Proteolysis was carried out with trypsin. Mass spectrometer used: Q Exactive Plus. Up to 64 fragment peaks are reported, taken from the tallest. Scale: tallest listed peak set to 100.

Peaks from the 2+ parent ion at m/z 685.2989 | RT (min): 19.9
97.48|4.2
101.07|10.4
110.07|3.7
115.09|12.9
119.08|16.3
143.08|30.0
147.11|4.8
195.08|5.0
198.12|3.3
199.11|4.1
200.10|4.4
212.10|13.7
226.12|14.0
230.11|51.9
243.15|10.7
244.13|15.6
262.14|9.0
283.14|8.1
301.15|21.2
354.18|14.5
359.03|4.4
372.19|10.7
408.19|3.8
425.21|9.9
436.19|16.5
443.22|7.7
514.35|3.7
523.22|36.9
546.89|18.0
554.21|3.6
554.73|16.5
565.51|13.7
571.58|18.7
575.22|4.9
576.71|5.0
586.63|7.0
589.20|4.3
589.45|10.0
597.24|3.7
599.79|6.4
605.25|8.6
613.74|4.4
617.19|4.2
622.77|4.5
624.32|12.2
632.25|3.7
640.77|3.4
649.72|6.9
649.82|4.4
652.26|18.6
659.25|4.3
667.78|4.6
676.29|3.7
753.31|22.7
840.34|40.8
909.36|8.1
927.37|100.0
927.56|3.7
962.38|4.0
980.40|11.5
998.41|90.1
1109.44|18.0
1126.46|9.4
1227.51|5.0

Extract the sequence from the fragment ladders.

The precursor's neutral mass is 1368.583 Da, given m/z 685.2989 and charge 2+.

y series, C-terminal end first, starting from the mass of water plus a proton (19.018):
y1 147.11: +128.09 = K
y2 262.14: +115.03 = D
y(n) 436.19: +174.05 = tentatively S + S
y(n) 523.22: +87.03 = S
y(n) 652.26: +129.04 = E
y(n) 753.31: +101.05 = T
y(n) 840.34: +87.03 = S
y(n) 927.37: +87.03 = S
y(n) 998.41: +71.04 = A
y(n) 1126.46: +128.05 = Q
y(n) 1227.51: +101.05 = T
Last y ion to whole peptide (MH+): 142.08 = tentatively A + A

Reading from the N-terminal end, the b series starts at a proton (1.007):
b2 143.08: +142.07 = tentatively A + A
b3 244.13: +101.05 = T
b4 372.19: +128.06 = Q
b5 443.22: +71.03 = A

From these steps alone: (142.07 Da)TQASSTES(174.05 Da)DK.

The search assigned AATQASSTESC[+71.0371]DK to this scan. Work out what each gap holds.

142.07 = AA (calculated 142.074)
174.05 = C[+71.0371] (calculated 174.046)
Whole peptide: calculated 1368.583 Da, measured 1368.583.

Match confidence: high, 90%
Fragment matches: Q immonium at 101.07, a2 at 115.09, b2 at 143.08, y1 at 147.11, int QA at 200.10, int TQ-H2O at 212.10, b3-H2O at 226.12, int TQ at 230.11, b3 at 244.13, y2 at 262.14, int ATQ-H2O at 283.14, int ATQ at 301.15, b4-H2O at 354.18, b4 at 372.19, b5-H2O at 425.21, y3 at 436.19, b5 at 443.22, y4 at 523.22, y10-H2O++ at 554.73, y11-H2O++ at 605.25, y12-H2O++ at 640.77, y5 at 652.26, prec-H2O++ at 676.29, y6 at 753.31, y7 at 840.34, y8-H2O at 909.36, y8 at 927.37, y9-H2O at 980.40, y9 at 998.41, y10-NH3 at 1109.44, y10 at 1126.46, y11 at 1227.51